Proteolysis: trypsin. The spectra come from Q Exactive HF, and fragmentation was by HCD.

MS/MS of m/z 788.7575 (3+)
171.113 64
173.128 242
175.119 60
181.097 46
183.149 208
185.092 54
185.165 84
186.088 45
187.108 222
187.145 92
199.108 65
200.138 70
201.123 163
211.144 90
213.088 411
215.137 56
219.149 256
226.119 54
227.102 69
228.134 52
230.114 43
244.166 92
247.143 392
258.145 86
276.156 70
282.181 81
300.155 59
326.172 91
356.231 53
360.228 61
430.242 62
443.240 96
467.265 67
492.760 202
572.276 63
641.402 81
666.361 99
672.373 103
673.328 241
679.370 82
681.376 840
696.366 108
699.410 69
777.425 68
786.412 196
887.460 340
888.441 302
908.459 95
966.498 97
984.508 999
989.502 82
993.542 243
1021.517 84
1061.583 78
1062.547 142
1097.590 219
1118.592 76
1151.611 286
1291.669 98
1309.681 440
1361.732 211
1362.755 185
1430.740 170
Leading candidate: VFLPLAGQTQPDLPTLTENGPR
How sure: 99%
Could also be: nothing close
Modifications: none
Calculated mass: 2363.2485 Da
Precursor mass error: +0.9 ppm
Intensity explained: 55%
Backbone bonds with an ion: 12 of 21
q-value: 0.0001
Residues whose order the peaks leave open: V1-F2, P4-A6, G7-Q10, P11-D12, N19-P21
Peak annotations: 175.119 -> y1 | 443.240 -> y4 | 572.276 -> y5 | 673.328 -> y6 | 786.412 -> y7 | 887.460 -> y8 | 984.508 -> y9 | 492.760 -> y9++ | 1097.590 -> y10 | 1309.681 -> y12 | 247.143 -> b2 | 360.228 -> b3 | 641.402 -> b6 | 966.498 -> y9-H2O | 1291.669 -> y12-H2O | 1362.755 -> b13-H2O | 219.149 -> a2 | 171.113 -> internal PT-CO | 181.097 -> internal PT-H2O | 183.149 -> internal LP-CO | 185.092 -> internal PD-CO | 186.088 -> internal GQ | 187.145 -> internal TL-CO | 199.108 -> internal PT | 211.144 -> internal LP | 213.088 -> internal PD | 215.137 -> internal TL | 226.119 -> internal QP | 230.114 -> internal QT | 282.181 -> internal PLA | 326.172 -> internal PDL | 467.265 -> internal PLAGQ